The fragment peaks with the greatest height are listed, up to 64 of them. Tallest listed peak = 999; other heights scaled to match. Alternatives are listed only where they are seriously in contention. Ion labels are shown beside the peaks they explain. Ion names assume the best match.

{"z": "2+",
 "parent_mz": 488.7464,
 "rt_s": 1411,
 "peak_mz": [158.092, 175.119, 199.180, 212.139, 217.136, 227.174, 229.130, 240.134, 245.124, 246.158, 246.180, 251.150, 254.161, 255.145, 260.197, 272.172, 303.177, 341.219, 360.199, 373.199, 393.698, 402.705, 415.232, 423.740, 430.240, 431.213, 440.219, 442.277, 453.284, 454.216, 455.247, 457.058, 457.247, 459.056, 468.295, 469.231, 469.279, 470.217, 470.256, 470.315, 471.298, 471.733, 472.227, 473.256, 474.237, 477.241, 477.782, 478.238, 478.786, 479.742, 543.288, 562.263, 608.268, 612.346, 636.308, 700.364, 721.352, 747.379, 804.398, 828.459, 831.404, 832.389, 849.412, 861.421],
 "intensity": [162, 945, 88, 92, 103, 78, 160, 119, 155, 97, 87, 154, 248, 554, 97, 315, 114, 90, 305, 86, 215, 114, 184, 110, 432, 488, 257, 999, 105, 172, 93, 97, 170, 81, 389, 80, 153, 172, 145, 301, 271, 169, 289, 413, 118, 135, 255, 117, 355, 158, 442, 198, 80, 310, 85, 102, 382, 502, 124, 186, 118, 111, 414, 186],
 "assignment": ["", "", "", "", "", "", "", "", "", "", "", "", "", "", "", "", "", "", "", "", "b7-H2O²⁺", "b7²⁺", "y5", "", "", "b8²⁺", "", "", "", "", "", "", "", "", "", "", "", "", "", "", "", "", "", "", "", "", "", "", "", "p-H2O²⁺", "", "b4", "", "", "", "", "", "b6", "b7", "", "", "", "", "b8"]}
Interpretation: FREEGKGGP (fairly high, 95%)
Modified residues: none | Formula: C42H65N13O14 | Monoisotopic mass: 975.4774 Da | Precursor mass error: +0.9 ppm | Explained intensity: 15% | Order not fixed by the main ion series: F1-E4, G5-K6

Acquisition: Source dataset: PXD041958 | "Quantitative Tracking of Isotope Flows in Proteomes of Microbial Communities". Recorded for this sample: organism: acid mine drainage microbial community; material: biofilm; time: time point 0; setting: laboratory bioreactor, 40 °C, aerobic. Cleaved with trypsin. Spectra were recorded on LTQ Orbitrap Velos using CID fragmentation.